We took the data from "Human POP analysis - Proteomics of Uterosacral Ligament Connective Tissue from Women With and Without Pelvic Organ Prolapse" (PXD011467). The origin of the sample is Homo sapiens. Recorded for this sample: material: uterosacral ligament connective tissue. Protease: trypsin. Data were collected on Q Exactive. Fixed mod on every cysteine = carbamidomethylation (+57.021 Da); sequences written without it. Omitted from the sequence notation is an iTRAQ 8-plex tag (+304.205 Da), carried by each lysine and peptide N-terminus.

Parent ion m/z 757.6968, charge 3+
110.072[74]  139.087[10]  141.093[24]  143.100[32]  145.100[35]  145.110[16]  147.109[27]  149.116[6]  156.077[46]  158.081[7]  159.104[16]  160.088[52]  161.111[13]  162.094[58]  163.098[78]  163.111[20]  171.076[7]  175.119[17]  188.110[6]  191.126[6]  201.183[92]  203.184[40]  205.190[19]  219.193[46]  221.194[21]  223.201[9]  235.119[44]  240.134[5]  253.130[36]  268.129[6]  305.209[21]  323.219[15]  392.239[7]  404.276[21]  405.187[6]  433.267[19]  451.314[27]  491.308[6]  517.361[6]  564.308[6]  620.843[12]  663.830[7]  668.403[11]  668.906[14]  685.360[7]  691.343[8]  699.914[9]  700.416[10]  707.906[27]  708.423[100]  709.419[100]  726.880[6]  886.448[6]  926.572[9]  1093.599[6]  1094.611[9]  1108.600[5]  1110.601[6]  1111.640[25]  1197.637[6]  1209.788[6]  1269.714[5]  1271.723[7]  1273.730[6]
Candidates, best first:
1. QMEKDETVSDCSPH: likely, 80%
Peak labels:
110.072[74](Imm-H)  139.087[10](none)  141.093[24](none)  143.100[32](none)  145.100[35](none)  145.110[16](none)  147.109[27](none)  149.116[6](none)  156.077[46](y1)  158.081[7](none)  159.104[16](none)  160.088[52](none)  161.111[13](none)  162.094[58](none)  163.098[78](none)  163.111[20](none)  171.076[7](none)  175.119[17](none)  188.110[6](none)  191.126[6](none)  201.183[92](none)  203.184[40](none)  205.190[19](none)  219.193[46](none)  221.194[21](none)  223.201[9](none)  235.119[44](y2-H2O)  240.134[5](none)  253.130[36](y2)  268.129[6](none)  305.209[21](intact tag)  323.219[15](none)  392.239[7](none)  404.276[21](none)  405.187[6](none)  433.267[19](b1)  451.314[27](none)  491.308[6](none)  517.361[6](none)  564.308[6](b2)  620.843[12](b5 2+)  663.830[7](none)  668.403[11](none)  668.906[14](none)  685.360[7](b6 2+)  691.343[8](none)  699.914[9](none)  700.416[10](none)  707.906[27](none)  708.423[100](none)  709.419[100](none)  726.880[6](b7-H2O 2+)  886.448[6](b10 2+)  926.572[9](none)  1093.599[6](none)  1094.611[9](none)  1108.600[5](none)  1110.601[6](none)  1111.640[25](none)  1197.637[6](none)  1209.788[6](none)  1269.714[5](none)  1271.723[7](none)  1273.730[6](none)